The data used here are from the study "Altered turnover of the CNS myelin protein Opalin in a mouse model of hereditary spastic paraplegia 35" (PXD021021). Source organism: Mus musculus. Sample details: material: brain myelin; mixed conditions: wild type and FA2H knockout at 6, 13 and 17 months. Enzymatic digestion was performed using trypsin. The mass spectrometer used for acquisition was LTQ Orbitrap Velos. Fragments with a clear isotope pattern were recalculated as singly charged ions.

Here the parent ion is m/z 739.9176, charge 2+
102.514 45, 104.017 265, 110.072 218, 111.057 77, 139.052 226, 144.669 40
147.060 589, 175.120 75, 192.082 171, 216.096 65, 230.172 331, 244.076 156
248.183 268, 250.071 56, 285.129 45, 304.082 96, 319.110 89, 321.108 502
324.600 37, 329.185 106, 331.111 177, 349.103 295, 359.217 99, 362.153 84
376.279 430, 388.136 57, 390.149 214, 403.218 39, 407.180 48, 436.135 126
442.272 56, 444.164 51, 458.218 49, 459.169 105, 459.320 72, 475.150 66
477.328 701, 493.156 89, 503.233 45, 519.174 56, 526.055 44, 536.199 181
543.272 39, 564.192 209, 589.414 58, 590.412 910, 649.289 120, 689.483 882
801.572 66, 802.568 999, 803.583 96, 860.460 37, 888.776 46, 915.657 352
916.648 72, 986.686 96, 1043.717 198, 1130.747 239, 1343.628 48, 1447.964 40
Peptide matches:
- C[Propionamide]C[Propionamide]SGAIIVLTK[TMT6plex] (prob. 99%)
Elemental formula: C61[13C]4H116N15[15N]O18S2
Share of listed intensity explained: 69%
Cleavages seen: 9 of 10
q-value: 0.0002
Taxon: Mus musculus
Neutral mass: 1477.821 Da
Matched peaks: {"147.060": "a1", "230.172": "cleaved tag", "319.110": "internal-C[Propionamide]SG", "321.108": "a2", "329.185": "internal-SGAI", "349.103": "b2", "376.279": "y1", "390.149": "internal-C[Propionamide]SGA", "436.135": "b3", "459.320": "y2-H2O", "475.150": "b4-H2O", "477.328": "y2", "493.156": "b4", "536.199": "a5", "564.192": "b5", "590.412": "y3", "689.483": "y4", "802.568": "y5", "915.657": "y6", "986.686": "y7", "1043.717": "y8", "1130.747": "y9"}